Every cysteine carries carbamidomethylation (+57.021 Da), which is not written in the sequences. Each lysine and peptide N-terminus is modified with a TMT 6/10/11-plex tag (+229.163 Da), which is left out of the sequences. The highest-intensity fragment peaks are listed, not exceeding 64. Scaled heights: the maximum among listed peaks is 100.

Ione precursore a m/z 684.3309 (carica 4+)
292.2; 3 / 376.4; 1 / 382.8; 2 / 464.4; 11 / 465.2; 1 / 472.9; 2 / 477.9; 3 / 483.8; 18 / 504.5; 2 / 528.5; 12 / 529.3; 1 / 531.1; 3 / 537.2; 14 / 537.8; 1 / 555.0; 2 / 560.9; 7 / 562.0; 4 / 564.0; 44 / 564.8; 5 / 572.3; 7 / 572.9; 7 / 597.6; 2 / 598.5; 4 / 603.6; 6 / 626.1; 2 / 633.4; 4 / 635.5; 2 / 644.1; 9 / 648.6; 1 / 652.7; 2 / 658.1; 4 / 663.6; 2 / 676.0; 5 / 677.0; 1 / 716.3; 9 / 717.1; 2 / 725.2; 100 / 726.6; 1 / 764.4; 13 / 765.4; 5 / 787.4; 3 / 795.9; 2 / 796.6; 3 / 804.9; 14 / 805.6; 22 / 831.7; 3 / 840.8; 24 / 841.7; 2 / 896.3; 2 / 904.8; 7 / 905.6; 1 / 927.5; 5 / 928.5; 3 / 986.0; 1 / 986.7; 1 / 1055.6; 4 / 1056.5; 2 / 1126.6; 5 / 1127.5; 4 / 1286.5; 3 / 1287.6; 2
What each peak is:
* 464.4 = b(5)++
* 483.8 = y(8)+++
* 528.5 = b(6)++
* 537.2 = y(9)+++
* 560.9 = y(10)+++
* 564.0 = b(7)++
* 603.6 = y(11)+++
* 626.1 = y(6)++
* 633.4 = b(3)
* 644.1 = b(8)++
* 716.3 = y(8)-H2O++ or y(8)-NH3++
* 725.2 = y(8)++
* 764.4 = b(4)
* 765.4 = b(4) isotope
* 804.9 = y(9)++
* 840.8 = y(10)++
* 904.8 = y(11)++
* 927.5 = b(5)
* 928.5 = b(5) isotope
* 1055.6 = b(6)
* 1056.5 = b(6) isotope
* 1126.6 = b(7)
* 1127.5 = b(7) isotope
* 1286.5 = b(8)
* 1287.6 = b(8) isotope
Ranking:
* ENCMYQACPTQDCNKK	very strong
Modifications: only the fixed ones | Molecular formula: C104[13C]12H187N28[15N]3O36S4 | Precursor mass error: -0.2 ppm | Explained intensity: 75% | Cleavages seen: 7 of 15 | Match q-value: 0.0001 | Protein: Replication protein A 70 kDa DNA-binding subunit (RPA1, P27694) | Protein's organism: Homo sapiens | Stretches of unproven order: E1-C3, P9-T10, Q11-K16

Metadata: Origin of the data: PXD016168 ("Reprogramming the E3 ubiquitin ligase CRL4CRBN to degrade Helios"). This one is from Homo sapiens. The sample: run type: fraction series; strain: Jurkat; material: cells; health: T-cell acute lymphoblastic leukemia cell line; time: 4 hours; tmt channels: vehicle (DMSO) x3, ALV1 1 µM, ALV2 1 µM; fraction: 14. enzyme=trypsin. Instrument: Orbitrap Fusion Lumos (fragmentation by CID). The fragment scans are low resolution (about ±0.5 m/z).